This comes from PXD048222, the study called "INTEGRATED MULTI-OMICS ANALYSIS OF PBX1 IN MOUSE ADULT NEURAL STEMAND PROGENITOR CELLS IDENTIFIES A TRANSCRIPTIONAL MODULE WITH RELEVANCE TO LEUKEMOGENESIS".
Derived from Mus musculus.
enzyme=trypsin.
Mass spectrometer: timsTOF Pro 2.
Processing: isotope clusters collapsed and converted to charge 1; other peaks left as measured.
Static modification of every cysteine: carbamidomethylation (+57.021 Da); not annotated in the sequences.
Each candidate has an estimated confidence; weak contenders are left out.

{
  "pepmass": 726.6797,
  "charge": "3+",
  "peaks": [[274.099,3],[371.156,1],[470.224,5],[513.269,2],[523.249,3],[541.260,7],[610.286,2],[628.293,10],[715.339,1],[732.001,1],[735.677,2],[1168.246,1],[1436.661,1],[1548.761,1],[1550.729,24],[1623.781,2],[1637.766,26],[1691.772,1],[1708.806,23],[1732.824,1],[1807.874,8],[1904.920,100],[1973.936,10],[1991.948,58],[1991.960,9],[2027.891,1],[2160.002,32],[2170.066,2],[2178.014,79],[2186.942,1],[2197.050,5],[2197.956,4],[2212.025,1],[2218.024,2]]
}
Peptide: GESPVASPFQNYSSIHSQSR
Certainty: fairly confident
Molecular formula: C93H140N28O33
Calculated monoisotopic mass: 2177.0138 Da
Precursor error: +1.6 ppm
Explained intensity: 73%
Bond coverage: 6 of 19
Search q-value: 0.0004
Source protein: Anaphase-promoting complex subunit 1 (Anapc1, P53995)
Protein positions: 311-330
Taxon: Mus musculus
Order not shown by the fragments: G1-E2, P8-R20
Matched peaks:
274.099 b3
371.156 b4
470.224 b5
513.269 a6
523.249 b6-H2O
541.260 b6
610.286 b7-H2O
628.293 b7
1436.661 y12-NH3
1550.729 y13
1637.766 y14
1691.772 y15-NH3
1708.806 y15
1807.874 y16
1904.920 y17
1973.936 y18-H2O
1991.960 y18
2178.014 p